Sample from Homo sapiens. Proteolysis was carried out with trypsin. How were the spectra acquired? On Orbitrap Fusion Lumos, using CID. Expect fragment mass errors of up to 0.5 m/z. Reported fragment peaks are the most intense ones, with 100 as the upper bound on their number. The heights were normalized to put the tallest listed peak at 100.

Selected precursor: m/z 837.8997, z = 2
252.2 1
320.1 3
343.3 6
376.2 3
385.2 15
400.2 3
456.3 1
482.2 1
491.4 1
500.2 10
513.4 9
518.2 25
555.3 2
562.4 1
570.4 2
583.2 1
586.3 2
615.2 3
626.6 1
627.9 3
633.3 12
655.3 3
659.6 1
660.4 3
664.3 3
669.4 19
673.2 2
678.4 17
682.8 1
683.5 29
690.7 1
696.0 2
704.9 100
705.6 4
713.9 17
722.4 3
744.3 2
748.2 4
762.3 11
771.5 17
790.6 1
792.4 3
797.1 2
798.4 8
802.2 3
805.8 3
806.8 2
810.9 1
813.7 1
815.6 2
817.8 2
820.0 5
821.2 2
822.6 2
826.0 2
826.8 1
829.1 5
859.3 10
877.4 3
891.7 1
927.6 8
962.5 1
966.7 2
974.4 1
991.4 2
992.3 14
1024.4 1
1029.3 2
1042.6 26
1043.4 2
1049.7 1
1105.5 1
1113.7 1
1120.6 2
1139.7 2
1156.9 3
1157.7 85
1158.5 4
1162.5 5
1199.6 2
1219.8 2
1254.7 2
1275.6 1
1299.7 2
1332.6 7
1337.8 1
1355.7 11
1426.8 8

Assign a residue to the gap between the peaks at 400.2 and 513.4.
It works out to 113.2, which fits leucine or isoleucine (L/I) (residue mass 113.1).

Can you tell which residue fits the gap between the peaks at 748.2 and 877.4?
The two peaks differ by 129.2; this matches glutamate (E), residue mass 129.0.

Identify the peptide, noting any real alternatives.
1) (+229.16)-LGLGIDEDDPTADD | secure

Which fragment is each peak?
320.1 y3, 343.3 b1, 400.2 b2, 500.2 y5-H2O, 513.4 b3, 518.2 y5, 615.2 y6-H2O, 633.3 y6, 683.5 b5, 748.2 y7, 798.4 b6, 829.1 precursor-H2O++, 859.3 y8-H2O, 877.4 y8, 927.6 b7, 992.3 y9, 1042.6 b8, 1043.4 b8 isotope, 1157.7 b9, 1158.5 b9 isotope, 1162.5 y11, 1332.6 y13, 1355.7 b11, 1426.8 b12